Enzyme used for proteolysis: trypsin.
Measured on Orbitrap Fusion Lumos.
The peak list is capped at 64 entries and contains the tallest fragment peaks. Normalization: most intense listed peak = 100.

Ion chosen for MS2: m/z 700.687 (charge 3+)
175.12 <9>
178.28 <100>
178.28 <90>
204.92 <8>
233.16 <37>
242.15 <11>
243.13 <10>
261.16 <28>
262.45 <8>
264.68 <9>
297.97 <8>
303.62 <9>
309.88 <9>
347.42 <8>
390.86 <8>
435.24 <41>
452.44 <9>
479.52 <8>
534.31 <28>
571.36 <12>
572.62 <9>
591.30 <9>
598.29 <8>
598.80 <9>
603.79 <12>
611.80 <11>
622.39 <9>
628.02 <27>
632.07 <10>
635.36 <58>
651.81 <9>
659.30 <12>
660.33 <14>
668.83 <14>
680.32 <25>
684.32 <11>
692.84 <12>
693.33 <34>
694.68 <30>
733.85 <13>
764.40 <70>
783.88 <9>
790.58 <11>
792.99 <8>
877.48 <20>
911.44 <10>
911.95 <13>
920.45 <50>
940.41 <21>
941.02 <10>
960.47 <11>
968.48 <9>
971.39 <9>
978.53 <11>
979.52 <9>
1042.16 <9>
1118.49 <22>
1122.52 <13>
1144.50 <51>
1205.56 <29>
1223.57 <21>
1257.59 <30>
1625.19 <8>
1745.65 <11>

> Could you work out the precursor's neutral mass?
The calculation (m/z − 1.00728) × 3 returns 2099.039 Da.

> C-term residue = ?
R, arginine.

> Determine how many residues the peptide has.
A total of 17 residues.

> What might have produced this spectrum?
FLFELHDGYTIETVLM[+15.9949]R, probability 99%

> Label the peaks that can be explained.
y1	175.12
a2	233.16
EL internal	243.13
b2	261.16
y3	435.24
y4	534.31
y5-CH4SO	571.36
y10-NH3++	591.30
y5	635.36
b11++	668.83
prec-H2O+++	694.68
y6	764.40
b13++	783.88
y7	877.48
y15-H2O++	911.44
y15-NH3++	911.95
y15++	920.45
y16-NH3++	968.48
y8	978.53
b9	1122.52
b10-H2O	1205.56
b10	1223.57

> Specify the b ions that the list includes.
b2, b9, b10, b11 and b13.

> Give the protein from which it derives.
Probable dual-specificity RNA methyltransferase RlmN (rlmN, O34617), residues 95 to 111.